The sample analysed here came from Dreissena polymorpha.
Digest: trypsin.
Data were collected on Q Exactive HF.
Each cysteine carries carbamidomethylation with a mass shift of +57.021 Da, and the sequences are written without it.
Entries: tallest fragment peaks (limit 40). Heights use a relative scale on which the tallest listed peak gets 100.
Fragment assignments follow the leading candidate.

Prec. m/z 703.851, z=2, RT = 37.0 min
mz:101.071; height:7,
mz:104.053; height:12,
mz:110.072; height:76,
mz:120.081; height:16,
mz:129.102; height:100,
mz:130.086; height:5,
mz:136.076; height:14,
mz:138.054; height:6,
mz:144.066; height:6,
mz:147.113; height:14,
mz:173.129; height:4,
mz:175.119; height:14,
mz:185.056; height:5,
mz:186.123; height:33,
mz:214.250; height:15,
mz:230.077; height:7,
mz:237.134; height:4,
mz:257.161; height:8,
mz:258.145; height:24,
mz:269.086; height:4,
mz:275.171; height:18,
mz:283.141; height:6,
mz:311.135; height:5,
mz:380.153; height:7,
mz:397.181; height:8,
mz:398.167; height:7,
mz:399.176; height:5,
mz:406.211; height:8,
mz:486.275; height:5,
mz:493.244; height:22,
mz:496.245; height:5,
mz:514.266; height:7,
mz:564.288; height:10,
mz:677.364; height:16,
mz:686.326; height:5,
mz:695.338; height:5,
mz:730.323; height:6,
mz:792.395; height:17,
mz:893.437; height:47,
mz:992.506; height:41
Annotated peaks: 147.113 y1 +K | 275.171 y2 +Q | 406.211 y3 +M | 493.244 y4 +S | 677.364 y6 +LA | 792.395 y7 +D | 893.437 y8 +T | 992.506 y9 +V | 230.077 b2 +DN | 514.266 b5 +GKV | 129.102 y1-H2O | 130.086 y1-NH3 | 257.161 y2-H2O | 258.145 y2-NH3 | 269.086 b3-H2O | 397.181 b4-H2O | 398.167 b4-NH3 | 496.245 b5-H2O | 695.338 p-NH3^2 | 186.123 internal GK | 101.071 immonium Q | 104.053 immonium M
Best match: DNGKVTDLASMQK
Certainty: almost certain, 99%
Molecular formula: C57H99N17O22S
Theoretical neutral mass: 1405.6871 Da
Matched intensity: 67%
Stretches of unproven order: D1-N2, G3-K4, L8-A9